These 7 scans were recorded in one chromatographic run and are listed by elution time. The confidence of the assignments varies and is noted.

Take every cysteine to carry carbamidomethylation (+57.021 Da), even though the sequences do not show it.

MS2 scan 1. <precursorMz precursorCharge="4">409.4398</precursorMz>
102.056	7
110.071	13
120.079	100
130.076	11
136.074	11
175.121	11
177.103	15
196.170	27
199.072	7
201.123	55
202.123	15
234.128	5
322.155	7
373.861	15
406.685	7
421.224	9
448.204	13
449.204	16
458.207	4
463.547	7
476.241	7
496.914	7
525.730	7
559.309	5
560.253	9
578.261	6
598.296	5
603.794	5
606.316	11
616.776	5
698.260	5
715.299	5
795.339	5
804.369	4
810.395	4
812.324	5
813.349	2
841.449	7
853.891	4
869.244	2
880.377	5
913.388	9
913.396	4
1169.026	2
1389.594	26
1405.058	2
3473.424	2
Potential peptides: no confident match

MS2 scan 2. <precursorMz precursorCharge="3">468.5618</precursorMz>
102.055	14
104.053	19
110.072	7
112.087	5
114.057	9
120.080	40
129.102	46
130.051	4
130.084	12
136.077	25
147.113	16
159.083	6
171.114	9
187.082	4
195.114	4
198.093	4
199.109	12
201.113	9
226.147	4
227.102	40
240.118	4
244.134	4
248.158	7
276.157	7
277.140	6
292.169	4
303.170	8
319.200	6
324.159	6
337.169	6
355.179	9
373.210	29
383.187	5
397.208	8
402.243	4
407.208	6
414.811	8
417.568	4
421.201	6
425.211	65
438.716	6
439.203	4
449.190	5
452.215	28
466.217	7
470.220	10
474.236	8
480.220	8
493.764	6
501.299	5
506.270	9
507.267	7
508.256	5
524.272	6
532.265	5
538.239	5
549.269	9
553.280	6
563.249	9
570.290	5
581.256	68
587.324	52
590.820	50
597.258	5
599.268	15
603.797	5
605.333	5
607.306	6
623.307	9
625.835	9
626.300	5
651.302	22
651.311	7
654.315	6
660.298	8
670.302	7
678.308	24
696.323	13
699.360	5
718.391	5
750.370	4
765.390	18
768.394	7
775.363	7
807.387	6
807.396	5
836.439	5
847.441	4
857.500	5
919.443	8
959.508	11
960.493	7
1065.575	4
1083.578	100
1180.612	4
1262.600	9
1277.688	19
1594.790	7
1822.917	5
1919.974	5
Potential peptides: {"RHMPEVGSAEYK": "70%"}
Fragment assignments: 102.06 imm(E) | 104.05 imm(M) | 110.07 imm(H) | 112.09 imm(R-NH3) | 129.10 y1-H2O | 130.08 y1-NH3 | 136.08 imm(Y) | 147.11 y1 | 276.16 b2-H2O | 277.14 b2-NH3 | 292.17 y2-H2O | 397.21 a3 | 421.20 y3-H2O | 425.21 b3 | 438.72 b8-H2O++ | 439.20 b8-NH3++ | 474.24 b9-H2O++ | 623.31 a5 | 651.30 b5 | 654.32 y6 | 750.37 b6 | 807.40 b7

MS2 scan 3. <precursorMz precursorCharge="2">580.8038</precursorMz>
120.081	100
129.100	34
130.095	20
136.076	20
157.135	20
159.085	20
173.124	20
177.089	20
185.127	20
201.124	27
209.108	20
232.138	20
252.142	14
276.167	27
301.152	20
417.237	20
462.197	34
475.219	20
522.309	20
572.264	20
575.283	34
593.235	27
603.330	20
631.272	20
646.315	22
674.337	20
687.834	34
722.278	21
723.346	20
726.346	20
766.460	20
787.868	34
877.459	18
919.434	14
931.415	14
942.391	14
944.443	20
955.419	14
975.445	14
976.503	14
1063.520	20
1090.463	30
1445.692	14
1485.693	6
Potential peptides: unassigned

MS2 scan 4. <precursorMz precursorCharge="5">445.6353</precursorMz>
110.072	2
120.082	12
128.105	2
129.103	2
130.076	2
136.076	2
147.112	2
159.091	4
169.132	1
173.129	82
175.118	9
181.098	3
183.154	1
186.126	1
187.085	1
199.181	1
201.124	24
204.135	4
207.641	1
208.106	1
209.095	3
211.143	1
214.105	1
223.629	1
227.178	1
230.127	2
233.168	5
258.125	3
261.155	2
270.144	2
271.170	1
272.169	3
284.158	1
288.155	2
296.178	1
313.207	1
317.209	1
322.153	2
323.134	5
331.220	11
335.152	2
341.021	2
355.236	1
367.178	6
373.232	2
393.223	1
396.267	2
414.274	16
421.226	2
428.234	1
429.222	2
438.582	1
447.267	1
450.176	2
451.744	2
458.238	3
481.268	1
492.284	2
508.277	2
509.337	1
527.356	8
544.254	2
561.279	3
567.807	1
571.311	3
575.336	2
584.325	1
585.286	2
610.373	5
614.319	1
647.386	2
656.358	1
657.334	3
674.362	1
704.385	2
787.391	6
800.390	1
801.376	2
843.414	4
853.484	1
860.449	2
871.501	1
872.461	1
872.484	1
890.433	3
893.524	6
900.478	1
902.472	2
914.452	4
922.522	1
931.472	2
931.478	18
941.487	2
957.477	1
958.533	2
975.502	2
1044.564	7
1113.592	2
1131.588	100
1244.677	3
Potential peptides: unidentified

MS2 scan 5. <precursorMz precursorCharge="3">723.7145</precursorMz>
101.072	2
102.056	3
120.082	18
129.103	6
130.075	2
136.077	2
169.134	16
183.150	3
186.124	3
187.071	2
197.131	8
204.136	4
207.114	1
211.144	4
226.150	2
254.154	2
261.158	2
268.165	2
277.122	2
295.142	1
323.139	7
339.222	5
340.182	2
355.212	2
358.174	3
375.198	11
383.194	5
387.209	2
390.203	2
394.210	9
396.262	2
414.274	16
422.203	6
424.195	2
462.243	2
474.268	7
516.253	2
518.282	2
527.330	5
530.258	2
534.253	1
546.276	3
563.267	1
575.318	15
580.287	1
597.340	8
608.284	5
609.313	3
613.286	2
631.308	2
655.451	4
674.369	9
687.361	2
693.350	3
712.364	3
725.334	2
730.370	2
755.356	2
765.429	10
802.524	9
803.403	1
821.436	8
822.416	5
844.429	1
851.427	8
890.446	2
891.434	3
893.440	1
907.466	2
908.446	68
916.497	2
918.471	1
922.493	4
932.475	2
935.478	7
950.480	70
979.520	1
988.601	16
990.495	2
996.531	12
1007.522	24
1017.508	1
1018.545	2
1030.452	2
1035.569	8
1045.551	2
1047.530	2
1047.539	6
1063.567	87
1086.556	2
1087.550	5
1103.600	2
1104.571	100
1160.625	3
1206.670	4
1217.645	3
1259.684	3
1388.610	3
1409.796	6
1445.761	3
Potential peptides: not identified

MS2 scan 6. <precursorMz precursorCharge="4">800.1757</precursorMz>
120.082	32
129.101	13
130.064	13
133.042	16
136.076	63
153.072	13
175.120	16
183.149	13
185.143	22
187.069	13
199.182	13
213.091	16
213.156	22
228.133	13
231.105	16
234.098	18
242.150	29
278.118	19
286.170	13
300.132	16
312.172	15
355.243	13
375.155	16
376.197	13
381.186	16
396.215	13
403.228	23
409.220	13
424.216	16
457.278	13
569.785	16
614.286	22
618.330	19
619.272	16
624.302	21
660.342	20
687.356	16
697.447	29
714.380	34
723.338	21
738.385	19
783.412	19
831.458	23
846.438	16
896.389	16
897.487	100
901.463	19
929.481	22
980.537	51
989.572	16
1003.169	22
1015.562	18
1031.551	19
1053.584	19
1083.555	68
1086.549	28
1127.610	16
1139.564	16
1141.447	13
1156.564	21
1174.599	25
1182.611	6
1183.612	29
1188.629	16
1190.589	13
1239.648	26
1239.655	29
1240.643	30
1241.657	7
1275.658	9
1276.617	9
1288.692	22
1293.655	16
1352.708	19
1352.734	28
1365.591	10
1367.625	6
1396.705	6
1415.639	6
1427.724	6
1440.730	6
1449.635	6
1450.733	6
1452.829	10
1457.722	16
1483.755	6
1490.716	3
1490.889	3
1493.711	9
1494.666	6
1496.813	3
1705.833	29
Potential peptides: {"ETLQGEKLTSSICTIAILGVGEPFHILDR": "90%"}
PTMs: only the fixed ones
Fragment assignments: 120.08 imm(F) | 133.04 imm(C(cam)) | 175.12 y1 | 213.09 b2-H2O | 403.23 y3 | 714.38 y26++++ | 783.41 y6-NH3 | 897.49 y7 | 1083.56 y9 | 1156.56 b11-H2O | 1174.60 b11 | 1182.61 y10 | 1239.65 y11 | 1240.64 y11 13C | 1241.66 y11 13C2 | 1352.73 y12

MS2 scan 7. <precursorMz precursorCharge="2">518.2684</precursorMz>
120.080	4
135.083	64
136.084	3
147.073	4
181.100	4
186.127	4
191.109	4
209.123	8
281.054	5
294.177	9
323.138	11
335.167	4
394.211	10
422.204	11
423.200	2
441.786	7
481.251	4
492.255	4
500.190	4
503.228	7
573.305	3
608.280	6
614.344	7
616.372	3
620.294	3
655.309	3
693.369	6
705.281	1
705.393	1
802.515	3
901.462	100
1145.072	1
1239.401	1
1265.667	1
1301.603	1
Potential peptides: no confident match

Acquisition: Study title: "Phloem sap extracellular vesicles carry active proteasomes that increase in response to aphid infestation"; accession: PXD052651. Sample: Cucumis melo var. momordica. The study characterises the proteome of extracellular vesicles isolated from melon phloem sap and asks how it changes in response to aphid infestation. Vesicle samples from aphid-infested and non-infested plants were analysed; each run holds two pooled samples, with two runs per condition. The sample: material: phloem sap extracellular vesicles. The proteins underwent trypsin digestion. Spectra were acquired on TripleTOF 5600.